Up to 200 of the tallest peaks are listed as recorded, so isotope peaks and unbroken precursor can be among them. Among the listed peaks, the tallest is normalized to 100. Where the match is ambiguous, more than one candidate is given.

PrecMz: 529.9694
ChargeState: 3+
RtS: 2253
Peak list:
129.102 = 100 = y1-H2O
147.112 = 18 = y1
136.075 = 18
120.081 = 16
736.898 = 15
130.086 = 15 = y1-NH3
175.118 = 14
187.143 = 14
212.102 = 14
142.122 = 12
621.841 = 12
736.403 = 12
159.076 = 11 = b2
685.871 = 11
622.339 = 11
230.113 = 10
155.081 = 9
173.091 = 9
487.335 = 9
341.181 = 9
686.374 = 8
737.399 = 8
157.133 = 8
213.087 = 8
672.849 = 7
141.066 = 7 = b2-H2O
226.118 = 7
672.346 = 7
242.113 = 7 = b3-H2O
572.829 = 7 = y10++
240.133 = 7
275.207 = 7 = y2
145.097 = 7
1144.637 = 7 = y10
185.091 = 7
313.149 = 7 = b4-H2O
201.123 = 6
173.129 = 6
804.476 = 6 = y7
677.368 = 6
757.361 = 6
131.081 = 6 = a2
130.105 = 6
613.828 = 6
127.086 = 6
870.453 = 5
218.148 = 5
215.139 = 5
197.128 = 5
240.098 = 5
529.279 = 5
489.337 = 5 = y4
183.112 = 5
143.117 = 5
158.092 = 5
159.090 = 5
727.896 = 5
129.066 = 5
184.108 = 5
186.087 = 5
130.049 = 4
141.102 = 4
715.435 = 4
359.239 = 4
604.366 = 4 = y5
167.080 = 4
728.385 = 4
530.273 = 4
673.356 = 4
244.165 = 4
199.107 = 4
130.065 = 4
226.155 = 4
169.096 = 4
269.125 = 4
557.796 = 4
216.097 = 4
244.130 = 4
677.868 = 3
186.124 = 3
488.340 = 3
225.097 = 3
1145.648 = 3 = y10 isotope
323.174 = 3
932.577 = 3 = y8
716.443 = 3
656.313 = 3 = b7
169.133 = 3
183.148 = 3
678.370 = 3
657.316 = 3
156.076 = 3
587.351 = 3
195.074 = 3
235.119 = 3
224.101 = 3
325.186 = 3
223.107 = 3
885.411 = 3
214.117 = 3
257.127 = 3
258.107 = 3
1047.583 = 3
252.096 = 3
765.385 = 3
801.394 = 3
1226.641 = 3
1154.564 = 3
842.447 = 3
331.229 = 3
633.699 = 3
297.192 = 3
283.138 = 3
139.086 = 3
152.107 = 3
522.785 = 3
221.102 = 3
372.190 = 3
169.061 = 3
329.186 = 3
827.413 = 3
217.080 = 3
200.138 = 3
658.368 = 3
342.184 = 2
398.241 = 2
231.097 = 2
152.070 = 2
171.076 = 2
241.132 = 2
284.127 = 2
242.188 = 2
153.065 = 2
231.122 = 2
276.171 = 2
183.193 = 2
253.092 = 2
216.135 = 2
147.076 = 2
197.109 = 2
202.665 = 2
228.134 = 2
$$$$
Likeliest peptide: TGTALPDKTVDTLKK (99%)
Molecular formula: C69H122N18O24
Error: -1.0 ppm
Bond coverage: 8 of 14
Measured neutral mass: 1586.886 Da
Order not shown by the fragments: T1-G2, T3-L5, P6-D7, T9-V10, T12-L13

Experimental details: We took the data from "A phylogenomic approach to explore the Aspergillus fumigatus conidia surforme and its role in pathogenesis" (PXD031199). The sample: material: conidial surface peptides (trypsin shaving); medium: potato dextrose agar. Proteins were cut into peptides with trypsin. MS instrument: Q Exactive HF.